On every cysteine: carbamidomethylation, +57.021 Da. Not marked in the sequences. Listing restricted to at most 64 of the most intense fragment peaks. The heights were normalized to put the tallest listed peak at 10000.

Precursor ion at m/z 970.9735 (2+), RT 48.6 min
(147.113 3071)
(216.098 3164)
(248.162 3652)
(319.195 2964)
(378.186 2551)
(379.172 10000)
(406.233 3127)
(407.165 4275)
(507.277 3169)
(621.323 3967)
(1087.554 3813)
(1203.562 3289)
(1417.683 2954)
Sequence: QTGHTTLDYGFVNTSATK, 85%; anything else, 15%
Mods: none
Monoisotopic mass: 1939.9276 Da
Bond coverage: 7 of 17
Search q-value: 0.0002
Observed mass: 1939.932 Da
Annotation:
ion	m/z
y1	147.113
int NT	216.098
y2	248.162
y3	319.195
y4	406.233
b4-NH3	407.165
y5	507.277
y6	621.323
y10	1087.554
b11-H2O	1203.562

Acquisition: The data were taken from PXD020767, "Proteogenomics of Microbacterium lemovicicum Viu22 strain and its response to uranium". The sample comes from Microbacterium sp. LEw-1055. The peptides result from digestion with trypsin. Tandem mass spectra were obtained on Q Exactive HF.